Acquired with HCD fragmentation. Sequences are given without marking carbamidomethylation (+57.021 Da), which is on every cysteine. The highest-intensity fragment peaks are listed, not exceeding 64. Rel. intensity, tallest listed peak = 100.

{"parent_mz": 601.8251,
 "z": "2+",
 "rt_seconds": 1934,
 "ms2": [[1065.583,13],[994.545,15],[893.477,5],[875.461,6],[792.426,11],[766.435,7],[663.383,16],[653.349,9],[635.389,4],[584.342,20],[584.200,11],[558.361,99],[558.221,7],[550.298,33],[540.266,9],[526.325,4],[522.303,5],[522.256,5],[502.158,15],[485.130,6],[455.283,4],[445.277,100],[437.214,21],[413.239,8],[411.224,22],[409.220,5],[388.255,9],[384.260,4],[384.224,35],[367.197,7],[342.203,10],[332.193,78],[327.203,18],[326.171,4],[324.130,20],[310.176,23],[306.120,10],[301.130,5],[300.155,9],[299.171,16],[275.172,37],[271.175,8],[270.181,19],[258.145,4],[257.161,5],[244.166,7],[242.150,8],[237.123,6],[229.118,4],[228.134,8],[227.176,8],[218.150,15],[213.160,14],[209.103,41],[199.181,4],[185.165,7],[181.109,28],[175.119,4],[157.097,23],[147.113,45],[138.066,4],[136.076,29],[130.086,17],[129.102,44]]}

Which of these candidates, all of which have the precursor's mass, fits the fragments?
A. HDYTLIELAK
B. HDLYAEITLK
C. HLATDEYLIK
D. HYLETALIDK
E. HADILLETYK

Answer: E

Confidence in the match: 0.99
Annotation: y1 +K = 147.11, y2 +Y = 310.18, y3 +T = 411.22, y4 +E = 540.27, y5 +L = 653.35, y6 +L = 766.44, y8 +DI = 994.55, y9 +A = 1065.58, b2 +HA = 209.10, b3 +D = 324.13, b4 +I = 437.21, b5 +L = 550.30, b6 +L = 663.38, b6²⁺ = 332.19, b7 +E = 792.43, b8 +T = 893.48, y1-H2O = 129.10, y1-NH3 = 130.09, y4-H2O = 522.26, b3-H2O = 306.12, b8-H2O = 875.46, a2 = 181.11, a4 = 409.22, a5 = 522.30, a6 = 635.39, int. IL-CO = 199.18, int. IL = 227.18, int. DI = 229.12, int. ADI = 300.16, int. DIL = 342.20, int. ADIL = 413.24, immonium Y = 136.08